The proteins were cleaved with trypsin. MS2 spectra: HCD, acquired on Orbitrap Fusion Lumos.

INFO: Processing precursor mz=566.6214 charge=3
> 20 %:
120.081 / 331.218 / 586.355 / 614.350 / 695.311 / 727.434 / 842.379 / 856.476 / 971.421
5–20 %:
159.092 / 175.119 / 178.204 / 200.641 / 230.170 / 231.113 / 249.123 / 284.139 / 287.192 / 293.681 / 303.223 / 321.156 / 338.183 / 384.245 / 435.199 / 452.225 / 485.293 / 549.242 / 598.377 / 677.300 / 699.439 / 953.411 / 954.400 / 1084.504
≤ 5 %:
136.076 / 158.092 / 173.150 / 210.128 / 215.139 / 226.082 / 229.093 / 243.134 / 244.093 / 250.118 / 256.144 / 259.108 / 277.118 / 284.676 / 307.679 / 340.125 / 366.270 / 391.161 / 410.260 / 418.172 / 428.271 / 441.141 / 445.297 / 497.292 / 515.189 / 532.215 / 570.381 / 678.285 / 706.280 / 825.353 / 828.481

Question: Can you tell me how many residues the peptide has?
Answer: 11 residues long.

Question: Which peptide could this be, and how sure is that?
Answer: (+229.16)-TPWIEFENNYR - high

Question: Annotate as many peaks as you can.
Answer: 120.081 Imm-F; 136.076 Imm-Y; 158.092 y1-NH3; 159.092 Imm-W; 175.119 y1; 215.139 internal IE-CO; 226.082 internal EN-H2O; 229.093 internal NN; 230.170 intact tag; 243.134 internal IE; 244.093 internal EN; 249.123 internal EF-CO; 256.144 internal PW-CO; 259.108 internal EF-H2O; 277.118 internal EF; 284.139 internal PW; 303.223 a1; 321.156 y2-NH3; 331.218 b1; 338.183 y2; 391.161 internal FEN; 410.260 b2-H2O; 428.271 b2; 435.199 y3-NH3; 452.225 y3; 549.242 y4-NH3; 586.355 a3; 614.350 b3; 677.300 y5-H2O; 678.285 y5-NH3; 695.311 y5; 699.439 a4; 727.434 b4; 825.353 y6-NH3; 828.481 a5; 842.379 y6; 856.476 b5; 953.411 y7-H2O; 954.400 y7-NH3; 971.421 y7; 1084.504 y8

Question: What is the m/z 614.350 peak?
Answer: m/z 614.350 is due to b3, that is, the first 3 residues (TPW), charge 1+.